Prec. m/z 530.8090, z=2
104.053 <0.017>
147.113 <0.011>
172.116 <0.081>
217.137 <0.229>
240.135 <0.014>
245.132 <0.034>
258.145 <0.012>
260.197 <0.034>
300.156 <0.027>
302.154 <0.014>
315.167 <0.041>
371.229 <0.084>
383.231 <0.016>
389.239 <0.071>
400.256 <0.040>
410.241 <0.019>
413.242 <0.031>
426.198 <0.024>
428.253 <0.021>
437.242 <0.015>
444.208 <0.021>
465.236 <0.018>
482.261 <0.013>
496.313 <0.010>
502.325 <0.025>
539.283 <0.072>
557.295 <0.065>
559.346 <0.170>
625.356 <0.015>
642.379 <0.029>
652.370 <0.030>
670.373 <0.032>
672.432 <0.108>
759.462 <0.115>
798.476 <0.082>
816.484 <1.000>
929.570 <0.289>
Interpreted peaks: 147.113 (y1 +K); 260.197 (y2 +L); 389.239 (y3 +E); 502.325 (y4 +I); 559.346 (y5 +G); 672.432 (y6 +L); 759.462 (y7 +S); 816.484 (y8 +G); 929.570 (y9 +L); 245.132 (b2 +ML); 302.154 (b3 +G); 371.229 (y3-H2O); 798.476 (y8-H2O); 217.137 (a2); 240.135 (int LGS-H2O); 258.145 (int LGS); 300.156 (int GIE); 315.167 (int GSLG); 413.242 (int LGIE); 104.053 (imm M)
Candidate: MLGSLGIELK
P(correct): 0.99
Next best: none in contention
Mods: none
Formula: C47H85N11O14S
Taxon: Toxoplasma gondii
Order not shown by the fragments: none

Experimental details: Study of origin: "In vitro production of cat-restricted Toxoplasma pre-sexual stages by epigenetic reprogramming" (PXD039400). Organisms in this study: Homo sapiens and Toxoplasma gondii RH. Sample details: strain: RH AP2XII-1 mAID / AP2XI-2 mAID; material: infected human foreskin fibroblast cells; genotype: AP2XII-1 and AP2XI-2 conditional double knockdown (auxin-inducible degron); treatment: indole-3-acetic acid (AP2 depletion); time: 48 h; medium: DMEM with 10% fetal bovine serum. The digestion used trypsin. The mass spectrometer used for acquisition was Q Exactive HF.